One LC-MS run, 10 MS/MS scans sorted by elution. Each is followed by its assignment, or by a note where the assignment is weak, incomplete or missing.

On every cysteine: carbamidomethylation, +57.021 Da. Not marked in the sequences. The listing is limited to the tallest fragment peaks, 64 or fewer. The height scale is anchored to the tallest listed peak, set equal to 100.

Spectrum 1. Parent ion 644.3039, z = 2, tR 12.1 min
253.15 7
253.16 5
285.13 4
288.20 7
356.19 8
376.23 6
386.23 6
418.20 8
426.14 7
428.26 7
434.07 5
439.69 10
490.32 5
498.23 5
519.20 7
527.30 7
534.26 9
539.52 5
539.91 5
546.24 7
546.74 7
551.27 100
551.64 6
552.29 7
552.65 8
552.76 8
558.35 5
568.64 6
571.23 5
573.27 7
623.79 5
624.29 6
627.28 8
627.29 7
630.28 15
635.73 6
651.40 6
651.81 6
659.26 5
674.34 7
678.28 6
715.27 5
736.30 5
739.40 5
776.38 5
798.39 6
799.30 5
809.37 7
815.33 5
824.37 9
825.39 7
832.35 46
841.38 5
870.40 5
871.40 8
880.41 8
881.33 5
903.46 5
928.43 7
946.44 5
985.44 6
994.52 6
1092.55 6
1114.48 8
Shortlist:
1) ADIRPGMENER - 0.45
2) anything else - 0.55
Peaks accounted for: 418.20: y3, 551.27: y9++, 678.28: y5, 815.33: y7-NH3, 832.35: y7, 870.40: b8

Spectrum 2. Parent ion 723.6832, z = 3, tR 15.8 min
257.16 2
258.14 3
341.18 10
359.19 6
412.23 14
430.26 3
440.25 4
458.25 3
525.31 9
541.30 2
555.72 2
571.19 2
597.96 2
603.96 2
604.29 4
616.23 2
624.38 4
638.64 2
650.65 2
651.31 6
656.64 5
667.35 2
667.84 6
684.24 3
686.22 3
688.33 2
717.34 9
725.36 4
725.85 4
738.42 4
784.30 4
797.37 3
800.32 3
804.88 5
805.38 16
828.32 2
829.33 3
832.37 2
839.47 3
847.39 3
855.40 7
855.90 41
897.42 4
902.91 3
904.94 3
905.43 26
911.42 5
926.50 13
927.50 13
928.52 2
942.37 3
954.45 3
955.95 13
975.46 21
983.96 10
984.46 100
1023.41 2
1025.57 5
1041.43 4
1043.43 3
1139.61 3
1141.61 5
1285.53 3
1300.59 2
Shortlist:
1) SIGTVTCDGRN[-17.0265]VSTNVIHQK - 0.55
2) anything else - 0.45
Peaks accounted for: 257.16: y2-H2O, 258.14: b3, 341.18: b4-H2O, 359.19: b4, 412.23: y3, 430.26: a5, 440.25: b5-H2O, 458.25: b5, 525.31: y4, 541.30: b6-H2O, 624.38: y5, 717.34: y13-NH3++, 738.42: y6, 797.37: y14-NH3++, 839.47: y7, 847.39: y15-H2O++, 897.42: y16-NH3++, 926.50: y8, 927.50: y8 M+1, 1025.57: y9

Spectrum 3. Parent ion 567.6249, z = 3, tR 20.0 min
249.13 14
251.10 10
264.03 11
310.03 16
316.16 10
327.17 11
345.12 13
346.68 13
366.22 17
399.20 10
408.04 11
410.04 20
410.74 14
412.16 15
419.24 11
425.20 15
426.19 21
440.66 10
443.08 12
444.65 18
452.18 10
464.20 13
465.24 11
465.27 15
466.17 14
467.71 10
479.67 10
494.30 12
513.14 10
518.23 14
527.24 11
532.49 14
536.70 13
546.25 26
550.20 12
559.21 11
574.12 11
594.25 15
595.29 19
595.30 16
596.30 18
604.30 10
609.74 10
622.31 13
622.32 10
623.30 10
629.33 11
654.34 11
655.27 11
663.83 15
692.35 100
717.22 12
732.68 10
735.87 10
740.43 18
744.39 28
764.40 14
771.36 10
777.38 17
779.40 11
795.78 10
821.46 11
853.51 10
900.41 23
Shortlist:
1) T[-18.0106]PNVVEATSKPGLYDK - 0.30
2) anything else - 0.70
Peaks accounted for: 346.68: y6++, 410.74: y7++, 425.20: y3, 595.30: y5, 596.30: y11-NH3++, 604.30: b6-H2O, 622.32: b6, 654.34: y12++, 692.35: y6, 777.38: b8-NH3

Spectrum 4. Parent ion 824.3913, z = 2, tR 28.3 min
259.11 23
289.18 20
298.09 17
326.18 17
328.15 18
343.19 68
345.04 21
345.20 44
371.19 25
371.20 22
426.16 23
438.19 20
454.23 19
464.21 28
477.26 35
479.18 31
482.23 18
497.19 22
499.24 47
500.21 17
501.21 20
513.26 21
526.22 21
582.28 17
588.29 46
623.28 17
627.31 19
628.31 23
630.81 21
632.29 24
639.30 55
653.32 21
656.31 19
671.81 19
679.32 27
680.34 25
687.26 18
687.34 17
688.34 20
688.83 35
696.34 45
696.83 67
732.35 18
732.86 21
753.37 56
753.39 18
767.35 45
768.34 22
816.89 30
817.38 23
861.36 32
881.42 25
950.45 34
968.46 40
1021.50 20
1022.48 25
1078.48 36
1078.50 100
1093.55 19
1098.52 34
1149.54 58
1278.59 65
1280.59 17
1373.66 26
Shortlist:
1) ADALQAGAS[-18.0106]QFETSAAK - 0.45
2) anything else - 0.55
Peaks accounted for: 289.18: y3, 371.19: b4, 477.26: y5, 499.24: b5, 588.29: y6-H2O, 627.31: b7, 639.30: y13++, 680.34: b8-H2O, 687.34: y14-NH3++, 753.37: y7, 767.35: b9, 881.42: y8, 950.45: y9, 1021.50: y10, 1078.50: y11, 1149.54: y12, 1373.66: y14-NH3

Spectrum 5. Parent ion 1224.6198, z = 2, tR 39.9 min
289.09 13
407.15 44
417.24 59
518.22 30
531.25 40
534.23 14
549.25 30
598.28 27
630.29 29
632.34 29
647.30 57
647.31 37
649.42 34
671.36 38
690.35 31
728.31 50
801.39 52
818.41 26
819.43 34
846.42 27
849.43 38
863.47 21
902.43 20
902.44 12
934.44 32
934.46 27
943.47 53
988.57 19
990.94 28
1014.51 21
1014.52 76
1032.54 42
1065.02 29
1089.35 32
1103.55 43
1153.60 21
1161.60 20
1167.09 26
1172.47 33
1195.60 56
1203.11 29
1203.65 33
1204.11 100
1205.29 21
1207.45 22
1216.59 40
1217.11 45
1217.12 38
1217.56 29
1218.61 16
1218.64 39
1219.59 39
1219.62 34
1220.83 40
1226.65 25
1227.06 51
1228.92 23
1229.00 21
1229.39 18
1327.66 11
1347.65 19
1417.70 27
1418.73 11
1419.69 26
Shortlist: unknown

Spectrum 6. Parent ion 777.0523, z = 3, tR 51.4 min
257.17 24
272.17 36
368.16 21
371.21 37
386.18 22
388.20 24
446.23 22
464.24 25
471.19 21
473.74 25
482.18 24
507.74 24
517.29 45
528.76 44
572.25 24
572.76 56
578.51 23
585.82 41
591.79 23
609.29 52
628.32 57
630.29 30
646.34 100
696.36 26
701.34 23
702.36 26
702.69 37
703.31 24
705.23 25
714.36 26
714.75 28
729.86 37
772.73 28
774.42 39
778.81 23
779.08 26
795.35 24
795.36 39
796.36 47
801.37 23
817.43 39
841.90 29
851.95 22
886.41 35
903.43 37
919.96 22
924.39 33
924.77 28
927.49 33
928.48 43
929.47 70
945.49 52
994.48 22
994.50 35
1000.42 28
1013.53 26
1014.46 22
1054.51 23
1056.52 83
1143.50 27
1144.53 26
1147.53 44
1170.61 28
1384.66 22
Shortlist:
1) WLMAQQQQELQQK[+43.0058]EQELK - 0.40
2) anything else - 0.60
Peaks accounted for: 272.17: a2, 517.29: y4, 528.76: y8-NH3++, 628.32: y5-H2O, 646.34: y5, 817.43: y6, 886.41: b7, 927.49: y7-H2O, 928.48: y7-NH3, 945.49: y7, 1056.52: y8-NH3, 1384.66: b11

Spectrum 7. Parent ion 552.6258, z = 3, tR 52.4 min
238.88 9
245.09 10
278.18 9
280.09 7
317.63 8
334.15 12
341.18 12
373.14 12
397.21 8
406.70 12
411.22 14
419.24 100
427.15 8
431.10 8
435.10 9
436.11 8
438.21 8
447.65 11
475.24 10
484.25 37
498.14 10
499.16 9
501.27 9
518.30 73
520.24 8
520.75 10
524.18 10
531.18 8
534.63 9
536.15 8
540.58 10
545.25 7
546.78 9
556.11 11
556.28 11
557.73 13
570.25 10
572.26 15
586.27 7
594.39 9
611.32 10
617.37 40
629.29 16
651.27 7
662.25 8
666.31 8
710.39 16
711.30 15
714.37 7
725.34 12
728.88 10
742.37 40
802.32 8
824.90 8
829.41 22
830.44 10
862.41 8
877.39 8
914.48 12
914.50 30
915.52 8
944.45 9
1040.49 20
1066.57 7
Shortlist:
1) KAQDEGLLS[-18.0106]DVVPFR - 0.45
2) KAQDEGLLSD[-18.0106]VVPFR - 0.45
Positional isomers that this scan does not fully resolve.
Peaks accounted for for the first candidate: 397.21: int LS[-18.0106]DV, 419.24: y3, 501.27: y4-NH3, 518.30: y4, 520.24: b10++, 572.26: b5, 617.37: y5, 629.29: b6, 725.34: b7-NH3, 728.88: y13++, 742.37: b7, 914.50: y8

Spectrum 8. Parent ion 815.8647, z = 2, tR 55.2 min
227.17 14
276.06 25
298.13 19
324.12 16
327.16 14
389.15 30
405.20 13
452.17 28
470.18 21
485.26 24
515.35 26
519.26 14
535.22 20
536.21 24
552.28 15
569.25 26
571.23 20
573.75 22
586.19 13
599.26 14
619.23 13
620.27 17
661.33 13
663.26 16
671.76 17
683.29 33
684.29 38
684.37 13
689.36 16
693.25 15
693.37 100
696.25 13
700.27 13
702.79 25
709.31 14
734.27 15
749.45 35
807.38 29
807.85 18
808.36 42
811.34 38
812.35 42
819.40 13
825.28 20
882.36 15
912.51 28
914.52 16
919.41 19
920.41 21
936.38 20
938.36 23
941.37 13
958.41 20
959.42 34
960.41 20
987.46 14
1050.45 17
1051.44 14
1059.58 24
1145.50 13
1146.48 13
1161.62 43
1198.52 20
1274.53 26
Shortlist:
1) SMITFMDDLNM[+15.9949]PAK as its M+1 isotope - 0.50
2) anything else - 0.50
Peaks accounted for: 599.26: y10++, 689.36: y6, 919.41: y8, 920.41: y8 M+1, 941.37: b8, 1050.45: y9

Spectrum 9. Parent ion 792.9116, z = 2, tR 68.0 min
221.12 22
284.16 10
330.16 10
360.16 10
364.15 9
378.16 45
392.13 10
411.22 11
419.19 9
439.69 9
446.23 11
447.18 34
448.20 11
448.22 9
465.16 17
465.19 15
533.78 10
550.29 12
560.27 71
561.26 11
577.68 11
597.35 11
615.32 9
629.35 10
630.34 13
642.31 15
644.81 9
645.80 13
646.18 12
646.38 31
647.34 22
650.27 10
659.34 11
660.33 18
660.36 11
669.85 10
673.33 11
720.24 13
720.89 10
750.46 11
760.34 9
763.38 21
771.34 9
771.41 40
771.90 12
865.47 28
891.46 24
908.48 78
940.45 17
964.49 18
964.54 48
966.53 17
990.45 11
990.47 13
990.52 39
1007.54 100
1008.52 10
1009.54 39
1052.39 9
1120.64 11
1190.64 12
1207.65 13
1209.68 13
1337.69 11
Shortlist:
1) TFESLVDFSKALGK[+43.0058] - 0.20
2) TFESLVDFSK[+43.0058]ALGK - 0.20
3) anything else - 0.60
Positional isomers that this scan does not fully resolve.
Peaks accounted for for the first candidate: 221.12: a2, 330.16: int ESL, 378.16: b3, 446.23: y8-NH3++, 447.18: b4-H2O, 465.19: b4, 560.27: b5-H2O, 629.35: y6-NH3, 646.38: y6, 659.34: b6-H2O, 660.33: y12-NH3++, 669.85: b12++, 891.46: y8-NH3, 908.48: y8, 990.52: y9-NH3, 1007.54: y9, 1120.64: y10, 1190.64: y11-NH3, 1207.65: y11

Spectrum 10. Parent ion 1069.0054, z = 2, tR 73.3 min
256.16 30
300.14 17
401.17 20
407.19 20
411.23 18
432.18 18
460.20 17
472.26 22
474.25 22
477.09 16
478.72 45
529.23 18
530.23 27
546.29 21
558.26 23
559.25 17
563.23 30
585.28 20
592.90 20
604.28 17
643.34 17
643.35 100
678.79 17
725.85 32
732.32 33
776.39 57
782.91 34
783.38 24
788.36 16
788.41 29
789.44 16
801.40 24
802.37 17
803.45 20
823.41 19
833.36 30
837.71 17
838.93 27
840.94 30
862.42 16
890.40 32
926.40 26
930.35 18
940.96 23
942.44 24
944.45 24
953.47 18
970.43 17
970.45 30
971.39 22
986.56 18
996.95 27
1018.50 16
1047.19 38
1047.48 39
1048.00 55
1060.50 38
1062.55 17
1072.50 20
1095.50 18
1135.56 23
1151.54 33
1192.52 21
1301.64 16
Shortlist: no confident match

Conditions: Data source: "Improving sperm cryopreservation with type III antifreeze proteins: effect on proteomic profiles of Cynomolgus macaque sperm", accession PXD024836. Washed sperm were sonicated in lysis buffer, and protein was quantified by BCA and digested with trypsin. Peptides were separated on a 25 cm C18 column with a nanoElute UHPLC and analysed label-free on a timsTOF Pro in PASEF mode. Sample conditions: organism: Macaca fascicularis; material: sperm. Enzymatic digestion was performed using trypsin. The instrument was timsTOF Pro.